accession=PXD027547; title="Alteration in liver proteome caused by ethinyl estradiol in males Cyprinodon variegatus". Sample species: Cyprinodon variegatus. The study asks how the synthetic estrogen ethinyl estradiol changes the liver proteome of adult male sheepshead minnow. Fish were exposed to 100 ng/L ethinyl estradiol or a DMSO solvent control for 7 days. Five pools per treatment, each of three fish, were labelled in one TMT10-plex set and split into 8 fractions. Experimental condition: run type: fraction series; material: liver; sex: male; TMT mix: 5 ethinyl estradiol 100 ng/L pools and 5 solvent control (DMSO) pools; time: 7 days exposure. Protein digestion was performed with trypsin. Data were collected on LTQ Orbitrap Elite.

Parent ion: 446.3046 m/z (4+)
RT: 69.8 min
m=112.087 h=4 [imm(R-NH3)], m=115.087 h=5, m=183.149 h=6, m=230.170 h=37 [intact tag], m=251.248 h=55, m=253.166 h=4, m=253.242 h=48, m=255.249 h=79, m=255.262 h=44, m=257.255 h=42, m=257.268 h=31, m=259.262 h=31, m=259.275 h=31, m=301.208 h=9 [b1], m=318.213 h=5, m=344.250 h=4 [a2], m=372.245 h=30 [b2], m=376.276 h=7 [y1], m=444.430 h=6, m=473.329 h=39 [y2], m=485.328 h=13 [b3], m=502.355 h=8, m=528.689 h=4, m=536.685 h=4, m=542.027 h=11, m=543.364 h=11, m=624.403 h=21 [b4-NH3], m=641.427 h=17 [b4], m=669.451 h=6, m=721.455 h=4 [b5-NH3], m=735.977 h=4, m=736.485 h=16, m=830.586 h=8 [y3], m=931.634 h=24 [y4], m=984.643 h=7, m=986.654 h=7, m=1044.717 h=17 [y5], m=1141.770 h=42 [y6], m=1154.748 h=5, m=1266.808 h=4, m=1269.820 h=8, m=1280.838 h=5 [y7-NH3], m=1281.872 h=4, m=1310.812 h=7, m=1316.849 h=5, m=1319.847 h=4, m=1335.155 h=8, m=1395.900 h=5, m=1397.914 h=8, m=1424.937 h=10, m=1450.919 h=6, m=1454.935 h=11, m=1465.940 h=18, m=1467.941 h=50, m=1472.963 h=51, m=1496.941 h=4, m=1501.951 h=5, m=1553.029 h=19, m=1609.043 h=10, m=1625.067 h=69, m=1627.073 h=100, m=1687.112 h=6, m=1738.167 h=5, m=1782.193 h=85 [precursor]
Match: (tmt)-AALRPLTK(tmt)PK(tmt) 99%
PTMs: a TMT 6/10/11-plex tag on the N-terminus, a TMT 6/10/11-plex tag on K8 and a TMT 6/10/11-plex tag on K10 | Formula: C74[13C]12H151N18[15N]3O18 | Calculated monoisotopic mass: 1781.1860 Da | Mass error: +1.9 ppm | Explained intensity: 29% | Protein's organism: Cyprinodon variegatus | Measured neutral mass: 1781.189 Da | Order not shown by the fragments: none